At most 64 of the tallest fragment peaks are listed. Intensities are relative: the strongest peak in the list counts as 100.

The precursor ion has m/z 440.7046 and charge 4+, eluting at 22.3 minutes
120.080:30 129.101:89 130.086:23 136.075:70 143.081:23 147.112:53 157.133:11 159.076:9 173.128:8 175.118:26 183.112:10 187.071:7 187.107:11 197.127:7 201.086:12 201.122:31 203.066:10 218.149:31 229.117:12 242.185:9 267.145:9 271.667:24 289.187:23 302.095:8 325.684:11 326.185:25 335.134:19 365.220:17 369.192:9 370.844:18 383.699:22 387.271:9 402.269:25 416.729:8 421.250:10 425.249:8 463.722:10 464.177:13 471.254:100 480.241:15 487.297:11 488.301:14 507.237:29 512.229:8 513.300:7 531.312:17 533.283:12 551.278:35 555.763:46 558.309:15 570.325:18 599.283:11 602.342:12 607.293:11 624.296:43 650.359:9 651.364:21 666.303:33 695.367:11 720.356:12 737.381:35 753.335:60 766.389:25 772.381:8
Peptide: NGYEVSPSC(+57.02)AHHFVR (99%)
PTMs: carbamidomethylation on C9 | Monoisotopic mass: 1758.7896 Da | Explained intensity: 23% | Bonds covered: 10 of 14 | From protein: Proteasome subunit beta type-2 (pbs-4, P91477) | Position in protein: 72-86 | Organism: Caenorhabditis elegans | Measured neutral mass: 1758.789 Da | Order taken from the database: N1-Y3, C9-A10, F13-V14
Interpreted peaks: imm(F) = 120.080 | imm(Y) = 136.075 | y1 = 175.118 | b3 = 335.134 | y9^3+ = 370.844 | y3 = 421.250 | y7^2+ = 463.722 | b4 = 464.177 | y8^2+ = 507.237 | y9^2+ = 555.763 | y4 = 558.309 | y10^2+ = 599.283 | y5 = 695.367

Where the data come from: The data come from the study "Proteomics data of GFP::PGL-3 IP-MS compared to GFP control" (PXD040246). The sample comes from Caenorhabditis elegans. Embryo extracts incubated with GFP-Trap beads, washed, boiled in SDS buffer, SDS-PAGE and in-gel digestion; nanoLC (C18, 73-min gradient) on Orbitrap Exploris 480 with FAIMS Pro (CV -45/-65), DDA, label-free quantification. Recorded for this sample: material: embryos; treatment: heat stress (26 °C); extract: GFP-Trap immunoprecipitation. Enzyme used for proteolysis: trypsin. Peptides were fragmented with HCD and the spectra were recorded on Orbitrap Exploris 480.